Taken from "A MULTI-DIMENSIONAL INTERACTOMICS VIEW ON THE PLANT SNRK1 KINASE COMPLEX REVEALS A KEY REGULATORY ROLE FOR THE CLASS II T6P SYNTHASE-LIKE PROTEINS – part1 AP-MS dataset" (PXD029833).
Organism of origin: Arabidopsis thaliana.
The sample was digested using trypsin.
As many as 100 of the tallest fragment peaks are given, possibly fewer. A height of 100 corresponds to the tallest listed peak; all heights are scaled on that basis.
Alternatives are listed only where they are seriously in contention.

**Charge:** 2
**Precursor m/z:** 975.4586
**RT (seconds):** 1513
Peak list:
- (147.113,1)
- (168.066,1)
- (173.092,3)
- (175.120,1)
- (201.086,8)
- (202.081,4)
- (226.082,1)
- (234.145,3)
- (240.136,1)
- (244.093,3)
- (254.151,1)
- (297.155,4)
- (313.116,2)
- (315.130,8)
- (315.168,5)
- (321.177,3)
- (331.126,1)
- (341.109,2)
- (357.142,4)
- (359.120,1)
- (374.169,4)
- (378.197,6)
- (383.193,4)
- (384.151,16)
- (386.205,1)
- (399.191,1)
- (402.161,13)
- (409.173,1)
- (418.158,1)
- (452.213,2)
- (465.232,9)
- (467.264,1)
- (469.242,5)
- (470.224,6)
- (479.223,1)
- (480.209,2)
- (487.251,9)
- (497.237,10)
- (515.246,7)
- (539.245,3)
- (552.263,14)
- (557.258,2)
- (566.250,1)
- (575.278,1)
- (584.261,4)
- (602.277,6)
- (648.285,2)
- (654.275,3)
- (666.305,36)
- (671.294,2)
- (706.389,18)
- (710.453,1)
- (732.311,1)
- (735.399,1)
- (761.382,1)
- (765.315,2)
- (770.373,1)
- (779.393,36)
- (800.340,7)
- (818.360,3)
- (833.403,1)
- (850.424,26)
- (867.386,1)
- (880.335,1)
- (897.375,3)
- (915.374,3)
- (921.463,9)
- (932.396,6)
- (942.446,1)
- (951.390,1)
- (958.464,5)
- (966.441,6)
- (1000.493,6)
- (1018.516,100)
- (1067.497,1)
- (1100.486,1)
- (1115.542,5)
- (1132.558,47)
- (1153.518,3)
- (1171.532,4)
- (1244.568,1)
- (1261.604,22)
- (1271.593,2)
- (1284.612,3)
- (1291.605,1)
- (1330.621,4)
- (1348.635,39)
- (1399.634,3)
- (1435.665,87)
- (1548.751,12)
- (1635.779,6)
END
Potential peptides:
- AENSLSSENPAALNSSGSSK, 99%
Molecular formula: C77H128N24O35; Mass error: +2.7 ppm; Cleavages seen: 18 of 19; Order not fixed by the main ion series: A1-E2
Peaks accounted for: y1 147.11 | y2 234.15 | y3 321.18 | y4 378.20 | y5 465.23 | y6 552.26 | y7 666.31 | y8 779.39 | y9 850.42 | y10 921.46 | y11 1018.52 | y12 1132.56 | y13 1261.60 | y14 1348.64 | y15 1435.67 | y16 1548.75 | y17 1635.78 | b2 201.09 | b3 315.13 | b4 402.16 | b5 515.25 | b6 602.28 | b8 818.36 | b9 932.40 | b11 1100.49 | b12 1171.53 | b13 1284.61 | y8-H2O 761.38 | y9-NH3 833.40 | y12-NH3 1115.54 | y13-NH3 1244.57 | y14-H2O 1330.62 | b4-H2O 384.15 | b5-H2O 497.24 | b7-H2O 671.29 | b8-H2O 800.34 | b9-NH3 915.37 | b12-H2O 1153.52 | a2 173.09 | a4 374.17 | a5 487.25 | internal-NS 202.08 | internal-EN-H2O 226.08 | internal-PAA 240.14 | internal-EN 244.09 | internal-NSL-H2O 297.16 | internal-ENS-H2O 313.12 | internal-NSL 315.17 | internal-ENS 331.13 | internal-ALNS 386.21 | internal-SSEN 418.16 | internal-PAALN 467.26